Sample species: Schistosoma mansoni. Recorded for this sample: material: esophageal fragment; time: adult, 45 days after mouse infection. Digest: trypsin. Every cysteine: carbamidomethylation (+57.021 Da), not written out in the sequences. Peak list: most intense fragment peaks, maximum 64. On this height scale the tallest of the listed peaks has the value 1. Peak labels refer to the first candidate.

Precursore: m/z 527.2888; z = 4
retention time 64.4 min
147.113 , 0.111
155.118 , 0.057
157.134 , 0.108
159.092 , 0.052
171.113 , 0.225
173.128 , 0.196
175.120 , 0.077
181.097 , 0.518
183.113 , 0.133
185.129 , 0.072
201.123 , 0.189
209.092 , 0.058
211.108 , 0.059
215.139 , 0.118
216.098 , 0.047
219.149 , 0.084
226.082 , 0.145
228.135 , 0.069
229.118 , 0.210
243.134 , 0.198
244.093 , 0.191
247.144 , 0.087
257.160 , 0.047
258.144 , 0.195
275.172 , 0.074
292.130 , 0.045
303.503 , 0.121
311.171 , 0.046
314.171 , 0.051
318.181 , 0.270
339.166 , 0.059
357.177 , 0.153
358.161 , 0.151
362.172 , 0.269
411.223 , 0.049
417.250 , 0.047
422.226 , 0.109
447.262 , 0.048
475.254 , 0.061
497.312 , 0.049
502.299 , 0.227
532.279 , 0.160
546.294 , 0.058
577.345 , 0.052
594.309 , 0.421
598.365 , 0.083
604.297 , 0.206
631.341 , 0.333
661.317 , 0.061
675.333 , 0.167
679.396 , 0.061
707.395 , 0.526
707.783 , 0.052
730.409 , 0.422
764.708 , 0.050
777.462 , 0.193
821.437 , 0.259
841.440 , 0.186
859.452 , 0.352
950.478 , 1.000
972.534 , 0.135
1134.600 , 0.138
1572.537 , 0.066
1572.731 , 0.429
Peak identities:
y1: 147.113
int. AL-CO: 157.134
int. AL: 185.129
int. EV-CO: 201.123
int. EV-H2O: 211.108
int. EL-CO: 215.139
int. NE-CO: 216.098
int. NE-H2O: 226.082
int. LN: 228.135
int. EV: 229.118
int. EL: 243.134
int. NE: 244.093
y2-H2O: 257.160
y2-NH3: 258.144
y2: 275.172
int. ELA: 314.171
int. LNE-H2O: 339.166
int. LNE: 357.177
int. EVE: 358.161
b7(2+): 411.223
b3: 422.226
y4: 502.299
b5: 594.309
y5: 631.341
a6: 679.396
b6: 707.395
y6: 730.409
b7: 821.437
y7-H2O: 841.440
y7: 859.452
b8: 950.478
y8: 972.534
b10: 1134.600
Suggested sequence: RHQTALNELALEVENLQK (0.99)
Modified residues: none
Chemical formula: C90H152N28O30
Precursor error: +1.5 ppm
Observed mass: 2105.126 Da
Order not fixed by the main ion series: R1-Q3, T4-A5, L9-A10, N15-L16